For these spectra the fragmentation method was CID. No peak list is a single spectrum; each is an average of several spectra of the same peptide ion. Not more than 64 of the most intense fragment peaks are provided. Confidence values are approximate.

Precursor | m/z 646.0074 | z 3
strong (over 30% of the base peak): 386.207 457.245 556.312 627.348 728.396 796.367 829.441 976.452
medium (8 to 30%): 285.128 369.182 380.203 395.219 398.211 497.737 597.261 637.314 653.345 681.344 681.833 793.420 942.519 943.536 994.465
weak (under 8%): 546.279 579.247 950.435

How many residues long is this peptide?
Its length is 18 residues.

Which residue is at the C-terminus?
The residue is arginine (R).

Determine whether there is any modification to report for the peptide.
The answer is no.

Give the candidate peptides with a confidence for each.
HFLPWDPTLTTAVAPGGR, 0.99

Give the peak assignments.
y4 386.207
y5 457.245
y6 556.312
y7 627.348
y8 728.396
y9 829.441
y10 942.519
b2 285.128
b3 398.211
b5 681.344
b6 796.367
b8 994.465
b8^2 497.737
y4-NH3 369.182
b3-H2O 380.203
b8-H2O 976.452
b12-H2O^2 681.833
a5 653.345
int PWDPT 597.261
y10+i 943.536

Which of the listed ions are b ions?
b2, b3, b5, b6 and b8.

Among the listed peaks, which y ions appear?
y4, y5, y6, y7, y8, y9 and y10.